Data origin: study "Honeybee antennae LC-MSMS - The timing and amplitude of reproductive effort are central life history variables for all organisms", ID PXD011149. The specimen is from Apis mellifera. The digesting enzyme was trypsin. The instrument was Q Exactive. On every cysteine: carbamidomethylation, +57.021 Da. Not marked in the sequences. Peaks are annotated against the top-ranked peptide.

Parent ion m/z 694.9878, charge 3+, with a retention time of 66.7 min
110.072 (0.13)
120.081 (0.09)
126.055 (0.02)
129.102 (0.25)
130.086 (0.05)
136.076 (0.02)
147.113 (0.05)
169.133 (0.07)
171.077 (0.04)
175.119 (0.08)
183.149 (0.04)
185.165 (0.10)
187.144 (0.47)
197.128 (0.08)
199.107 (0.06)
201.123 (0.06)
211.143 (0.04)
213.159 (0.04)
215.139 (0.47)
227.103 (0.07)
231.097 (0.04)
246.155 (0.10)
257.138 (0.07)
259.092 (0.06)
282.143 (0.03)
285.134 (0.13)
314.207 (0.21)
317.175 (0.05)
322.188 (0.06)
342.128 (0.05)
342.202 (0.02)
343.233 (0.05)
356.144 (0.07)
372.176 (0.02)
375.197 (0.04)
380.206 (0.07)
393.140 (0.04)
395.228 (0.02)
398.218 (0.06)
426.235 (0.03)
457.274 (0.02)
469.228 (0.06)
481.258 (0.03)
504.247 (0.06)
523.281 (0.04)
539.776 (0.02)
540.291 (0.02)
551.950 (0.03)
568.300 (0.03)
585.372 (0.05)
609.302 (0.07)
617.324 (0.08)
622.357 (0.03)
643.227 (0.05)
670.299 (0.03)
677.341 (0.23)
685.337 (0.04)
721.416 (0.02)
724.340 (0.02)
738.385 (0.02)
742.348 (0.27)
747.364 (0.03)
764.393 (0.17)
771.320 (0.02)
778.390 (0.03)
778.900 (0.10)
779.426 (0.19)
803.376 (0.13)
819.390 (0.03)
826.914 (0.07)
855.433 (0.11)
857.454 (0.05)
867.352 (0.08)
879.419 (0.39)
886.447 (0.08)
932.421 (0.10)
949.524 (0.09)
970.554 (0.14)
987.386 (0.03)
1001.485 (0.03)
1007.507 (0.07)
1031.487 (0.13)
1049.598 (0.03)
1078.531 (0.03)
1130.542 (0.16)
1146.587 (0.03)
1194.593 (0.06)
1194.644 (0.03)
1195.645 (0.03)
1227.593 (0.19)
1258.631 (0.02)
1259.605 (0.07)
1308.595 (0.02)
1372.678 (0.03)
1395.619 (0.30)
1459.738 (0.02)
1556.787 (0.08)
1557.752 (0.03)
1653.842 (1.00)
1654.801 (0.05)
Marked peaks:
mz,ion
175.12,y1 +R
246.16,y2 +A
375.20,y3 +E
504.25,y4 +E
617.32,y5 +L
764.39,y6 +F
879.42,y7 +D
1007.51,y8 +K
1078.53,y9 +A
539.78,y9(2+)
1308.60,y11 +DD
1395.62,y12 +S
819.39,y14(2+) +EI
747.36,y6-NH3
670.30,b6-H2O
987.39,b9-H2O
120.08,Imm-F
Candidate: QSTEEISDDAKDFLEEAR (0.99)
Elemental formula: C86H135N23O37; Precursor error: +1.3 ppm; Share of listed intensity explained: 18%; Cleavages seen: 12 of 17; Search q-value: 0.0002; Protein's organism: Apis mellifera; Residues the ladder does not order: Q1-E4, E5-I6
Likely co-fragmented peptide: TIVIPPSLQVVEGHSAEFR (3+), giving b2 215.14, b3 314.21, y2 322.19, y7 803.38, y8 932.42, y9 1031.49